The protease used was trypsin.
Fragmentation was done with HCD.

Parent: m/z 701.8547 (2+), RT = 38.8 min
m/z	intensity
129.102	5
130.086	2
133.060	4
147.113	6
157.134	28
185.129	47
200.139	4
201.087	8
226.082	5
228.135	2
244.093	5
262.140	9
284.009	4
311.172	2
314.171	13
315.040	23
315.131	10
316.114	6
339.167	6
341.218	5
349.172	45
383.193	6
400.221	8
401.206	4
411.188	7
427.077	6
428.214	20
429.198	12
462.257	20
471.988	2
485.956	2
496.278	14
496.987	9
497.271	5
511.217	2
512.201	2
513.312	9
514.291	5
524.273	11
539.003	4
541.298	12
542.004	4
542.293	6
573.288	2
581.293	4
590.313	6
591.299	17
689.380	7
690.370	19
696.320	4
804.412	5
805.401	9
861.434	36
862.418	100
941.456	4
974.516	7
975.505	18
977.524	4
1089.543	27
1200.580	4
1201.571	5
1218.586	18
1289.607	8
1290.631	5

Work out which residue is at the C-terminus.
K (lysine).

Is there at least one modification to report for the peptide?
Yes, it carries deamidation on Q9.

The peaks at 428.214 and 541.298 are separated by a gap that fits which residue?
It works out to 113.084, which fits leucine or isoleucine (L/I) (residue mass 113.084).

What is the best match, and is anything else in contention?
IAENLGDVQ(+0.98)ISDK - 98%

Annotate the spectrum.
129.102	y1-H2O
130.086	y1-NH3
147.113	y1
157.134	a2
185.129	b2
200.139	int NL-CO
201.087	int AE
226.082	int EN-H2O
228.135	int NL
244.093	int EN
262.140	y2
314.171	b3
315.131	int AEN
349.172	y3
400.221	a4
411.188	b4-NH3
428.214	b4
462.257	y4
524.273	b5-NH3
541.298	b5
573.288	y5-H2O
581.293	b6-NH3
591.299	y5
690.370	y6
696.320	b7-NH3
805.401	y7
862.418	y8
941.456	b9
975.505	y9
1089.543	y10
1200.580	y11-H2O
1218.586	y11

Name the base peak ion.
m/z 862.418 corresponds to y8, i.e. the last 8 residues (GDVQISDK), charge 1+.

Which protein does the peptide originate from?
Mitochondrial disaggregase (CLPB, Q9H078), residues 521 to 533.